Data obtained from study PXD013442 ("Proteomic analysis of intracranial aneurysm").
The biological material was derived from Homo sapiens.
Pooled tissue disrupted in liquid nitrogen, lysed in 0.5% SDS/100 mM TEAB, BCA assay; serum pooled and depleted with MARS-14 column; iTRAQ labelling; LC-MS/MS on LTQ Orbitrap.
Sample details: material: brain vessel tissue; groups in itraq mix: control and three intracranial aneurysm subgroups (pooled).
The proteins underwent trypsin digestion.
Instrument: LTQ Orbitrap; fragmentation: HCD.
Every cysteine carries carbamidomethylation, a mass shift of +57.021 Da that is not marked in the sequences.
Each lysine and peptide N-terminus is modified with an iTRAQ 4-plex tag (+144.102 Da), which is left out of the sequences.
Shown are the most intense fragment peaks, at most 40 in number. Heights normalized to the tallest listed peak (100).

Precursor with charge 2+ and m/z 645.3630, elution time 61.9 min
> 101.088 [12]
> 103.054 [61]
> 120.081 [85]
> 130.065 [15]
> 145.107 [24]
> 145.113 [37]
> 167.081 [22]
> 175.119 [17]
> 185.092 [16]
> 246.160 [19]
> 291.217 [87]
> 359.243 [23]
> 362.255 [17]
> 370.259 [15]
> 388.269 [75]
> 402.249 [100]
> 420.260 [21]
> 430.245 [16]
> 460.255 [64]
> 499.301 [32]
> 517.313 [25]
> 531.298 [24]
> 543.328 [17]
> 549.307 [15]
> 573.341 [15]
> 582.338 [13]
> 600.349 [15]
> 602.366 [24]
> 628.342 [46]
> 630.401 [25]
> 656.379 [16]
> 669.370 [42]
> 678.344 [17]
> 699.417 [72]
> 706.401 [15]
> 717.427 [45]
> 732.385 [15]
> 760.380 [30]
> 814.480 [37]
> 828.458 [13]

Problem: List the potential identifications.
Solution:
1. VFASLPQVER 0.90

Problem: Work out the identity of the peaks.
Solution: imm F at 120.08, y1+ at 175.12, y5+ at 628.34, y7+ at 828.46

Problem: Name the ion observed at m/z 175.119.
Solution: The ion at m/z 175.119 is y1+, corresponding to the last residue (R), charge 1+.

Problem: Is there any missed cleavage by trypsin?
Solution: No, none.